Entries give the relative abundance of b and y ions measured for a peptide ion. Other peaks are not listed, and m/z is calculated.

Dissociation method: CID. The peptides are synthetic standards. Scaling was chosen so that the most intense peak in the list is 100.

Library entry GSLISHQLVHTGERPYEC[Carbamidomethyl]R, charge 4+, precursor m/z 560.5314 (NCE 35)
258.14	4	b3
335.15	6	y2
371.23	2	b4
435.53	12	y10 3+
440.71	1	y6 2+
458.26	1	b5
464.19	3	y3
468.27	7	b9 2+
506.25	3	y12 3+
533.74	9	y8 2+
536.80	4	b10 2+
548.94	4	y13 3+
584.26	18	y9 2+
587.32	2	b11 2+
595.32	31	b6
623.63	100	y15 3+
635.66	2	b17 3+
652.79	24	y10 2+
661.33	63	y16 3+
699.02	21	y17 3+
702.33	8	y11 2+
723.38	1	b7
724.31	3	y5
758.87	8	y12 2+
822.90	13	y13 2+
836.46	2	b8
935.53	5	b9

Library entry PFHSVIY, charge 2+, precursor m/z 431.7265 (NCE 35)
182.08	55	y1
235.11	2	b4 2+
245.13	9	b2
284.65	8	b5 2+
295.17	30	y2
341.19	46	b6 2+
382.19	6	b3
383.20	2	y6 2+
394.23	3	y3
469.22	4	b4
481.27	1	y4
568.29	42	b5
618.32	2	y5
681.37	100	b6

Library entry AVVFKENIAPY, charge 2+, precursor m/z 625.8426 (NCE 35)
270.18	2	b3
279.13	80	y2
350.17	21	y3
417.25	2	b4
486.78	2	b9 2+
535.31	8	b10 2+
540.79	14	y9 2+
545.34	1	b5
706.34	1	y6
788.43	2	b7
834.44	3	y7
901.51	28	b8
972.55	100	b9
981.50	7	y8
1080.57	4	y9

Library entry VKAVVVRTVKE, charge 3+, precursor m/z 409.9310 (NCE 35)
148.06	4	y1
228.17	10	b2
276.16	3	y2
299.21	2	b3
366.22	3	y6 2+
375.22	1	y3
398.28	10	b4
415.76	7	y7 2+
427.28	1	b8 2+
465.29	8	y8 2+
476.27	1	y4
476.82	4	b9 2+
497.34	2	b5
500.81	100	y9 2+
540.87	10	b10 2+
564.86	20	y10 2+
632.37	1	y5
731.44	3	y6
830.51	5	y7
853.56	4	b8

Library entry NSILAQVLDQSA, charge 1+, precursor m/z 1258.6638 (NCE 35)
499.29	2	b5
627.35	5	b6
632.33	4	y6
726.41	31	b7
760.38	7	y7
831.42	6	y8
839.50	16	b8
944.50	8	y9
954.53	32	b9
1057.59	3	y10
1082.58	69	b10
1169.62	100	b11

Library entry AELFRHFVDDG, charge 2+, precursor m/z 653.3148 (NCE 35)
306.09	2	y3
314.17	4	b3
377.70	2	b6 2+
405.16	4	y4
451.24	29	b7 2+
461.24	3	b4
496.73	5	y8 2+
500.77	52	b8 2+
552.23	10	y5
553.27	35	y9 2+
558.29	82	b9 2+
615.80	100	b10 2+
617.34	17	b5
689.29	8	y6
754.40	18	b6
845.39	8	y7
901.47	18	b7
992.46	9	y8
1000.54	10	b8
1105.54	5	y9

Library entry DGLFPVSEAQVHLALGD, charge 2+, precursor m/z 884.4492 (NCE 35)
286.14	10	b3
304.15	4	y3
433.21	11	b4
488.27	2	y5
530.26	2	b5
625.33	14	y6
629.33	8	b6
640.82	1	b12 2+
668.35	75	y13 2+
697.36	2	b13 2+
716.36	7	b7
724.40	12	y7
732.88	25	b14 2+
741.88	64	y14 2+
789.42	58	b15 2+
798.43	4	y15 2+
817.93	30	b16 2+
826.94	7	y16 2+
845.40	13	b8
852.46	28	y8
916.44	6	b9
923.49	12	y9
1044.50	6	b10
1052.54	9	y10
1139.57	26	y11
1143.57	10	b11
1238.64	7	y12
1280.63	3	b12
1335.69	100	y13
1393.71	4	b13
1464.75	13	b14
1482.76	4	y14

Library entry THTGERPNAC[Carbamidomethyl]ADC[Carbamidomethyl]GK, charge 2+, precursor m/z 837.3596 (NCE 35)
239.11	5	b2
340.16	9	b3
364.16	71	y3
479.19	10	y4
526.23	2	b5
550.23	12	y5
562.75	3	b10 2+
598.27	1	b11 2+
655.78	25	b12 2+
667.78	6	y12 2+
682.33	21	b6
710.26	26	y6
718.31	55	y13 2+
735.80	33	b13 2+
764.31	21	b14 2+
779.38	5	b7
781.30	8	y7
786.84	9	y14 2+
893.42	11	b8
895.34	5	y8
964.46	19	b9
992.39	35	y9
1124.49	17	b10
1148.49	31	y10
1195.53	24	b11
1277.54	3	y11
1310.55	100	b12
1334.56	22	y12
1435.61	31	y13
1470.58	4	b13
1527.61	4	b14

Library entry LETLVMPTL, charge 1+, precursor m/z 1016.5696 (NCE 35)
330.20	10	y3
344.18	5	b3
457.27	7	b4
461.24	35	y4
556.33	22	b5
560.31	5	y5
673.40	2	y6
687.37	100	b6
774.44	4	y7
784.43	5	b7
885.48	24	b8
903.49	3	y8